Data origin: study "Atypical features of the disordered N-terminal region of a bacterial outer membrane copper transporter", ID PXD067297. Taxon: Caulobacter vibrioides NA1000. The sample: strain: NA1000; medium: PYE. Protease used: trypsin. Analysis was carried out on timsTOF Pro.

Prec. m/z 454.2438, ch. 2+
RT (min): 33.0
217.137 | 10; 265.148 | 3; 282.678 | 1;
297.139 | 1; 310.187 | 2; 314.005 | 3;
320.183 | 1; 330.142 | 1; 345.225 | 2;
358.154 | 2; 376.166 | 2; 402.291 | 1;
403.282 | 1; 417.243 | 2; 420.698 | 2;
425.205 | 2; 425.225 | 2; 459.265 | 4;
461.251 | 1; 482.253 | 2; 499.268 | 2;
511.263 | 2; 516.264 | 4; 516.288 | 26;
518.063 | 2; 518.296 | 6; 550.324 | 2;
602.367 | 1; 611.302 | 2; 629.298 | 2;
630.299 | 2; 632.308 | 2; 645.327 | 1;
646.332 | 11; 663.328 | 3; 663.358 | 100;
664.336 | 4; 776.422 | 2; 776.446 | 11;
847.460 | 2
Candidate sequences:
* MIFGNGLR [99%]
Modifications: none; Molecular formula: C40H66N12O10S; Monoisotopic mass: 906.4746 Da; Precursor mass error: -1.7 ppm; Intensity explained: 71%; Precursor neutral mass: 906.473 Da; Residues whose order the peaks leave open: G6-R8
Interpreted peaks:
mz,ion
217.137,a2
345.225,y3
459.265,y4
499.268,y5-NH3
516.288,y5
646.332,y6-NH3
663.358,y6
776.446,y7